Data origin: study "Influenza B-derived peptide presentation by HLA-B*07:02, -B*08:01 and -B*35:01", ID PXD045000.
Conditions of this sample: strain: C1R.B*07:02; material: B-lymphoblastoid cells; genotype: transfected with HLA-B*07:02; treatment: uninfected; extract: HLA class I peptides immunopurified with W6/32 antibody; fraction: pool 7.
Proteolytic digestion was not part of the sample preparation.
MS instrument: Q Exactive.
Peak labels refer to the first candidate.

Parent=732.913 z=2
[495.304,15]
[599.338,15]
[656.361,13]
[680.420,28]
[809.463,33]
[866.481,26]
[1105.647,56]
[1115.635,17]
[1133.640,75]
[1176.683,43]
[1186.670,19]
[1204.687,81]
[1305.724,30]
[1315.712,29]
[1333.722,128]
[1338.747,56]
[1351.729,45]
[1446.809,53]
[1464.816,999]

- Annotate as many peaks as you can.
  b5 (495.304) | y6 (599.338) | y7 (656.361) | b7 (680.420) | b8 (809.463) | b9 (866.481) | a12 (1105.647) | b12-H2O (1115.635) | b12 (1133.640) | a13 (1176.683) | b13-H2O (1186.670) | b13 (1204.687) | a14 (1305.724) | b14-H2O (1315.712) | b14 (1333.722) | prec (1464.816)

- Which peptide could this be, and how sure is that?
    APRVAGKEGPGLAEL: 0.99

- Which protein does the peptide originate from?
  Vacuolar protein sorting-associated protein 51 homolog (VPS51, Q9UID3), residues 431 to 445.